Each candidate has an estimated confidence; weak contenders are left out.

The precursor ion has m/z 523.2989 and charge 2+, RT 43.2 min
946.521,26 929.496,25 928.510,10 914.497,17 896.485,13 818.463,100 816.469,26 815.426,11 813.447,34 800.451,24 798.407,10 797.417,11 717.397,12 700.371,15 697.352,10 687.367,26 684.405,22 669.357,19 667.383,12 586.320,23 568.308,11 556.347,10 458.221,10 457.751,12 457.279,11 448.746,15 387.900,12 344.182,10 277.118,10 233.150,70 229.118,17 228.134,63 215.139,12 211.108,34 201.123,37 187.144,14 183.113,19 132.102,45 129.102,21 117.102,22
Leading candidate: VQKSLQETI
Estimated probability: 0.99
Other candidates: nothing close
Modified residues: none
Elemental formula: C45H80N12O16
Precursor mass error: +1.6 ppm
Matched intensity: 69%
Cleavages seen: 6 of 8
Protein: Transmembrane protein 214 (TMEM214, Q6NUQ4)
Location: 432-440
Protein's organism: Homo sapiens
Precursor neutral mass: 1044.583 Da
Order taken from the database: K3-L5
Marked peaks:
132.10	y1
183.11	internal-SL-H2O
201.12	internal-SL
211.11	b2-NH3
215.14	y2-H2O
228.13	b2
233.15	y2
344.18	y3-H2O
448.75	b8-H2O++
457.28	internal-QKSL
457.75	b8++
556.35	b5
667.38	b6-NH3
684.41	b6
800.45	y7-H2O
813.45	b7
818.46	y7
896.49	b8-H2O
914.50	b8
928.51	y8-H2O
929.50	y8-NH3
946.52	y8

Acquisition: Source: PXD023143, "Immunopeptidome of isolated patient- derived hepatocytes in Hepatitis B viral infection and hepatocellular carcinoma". The sample derives from Homo sapiens. Sample conditions: extract: HLA-I bound peptides (immunoprecipitation). These are peptides measured without any protease digest. Instrument: Orbitrap Fusion Lumos (fragmentation by HCD).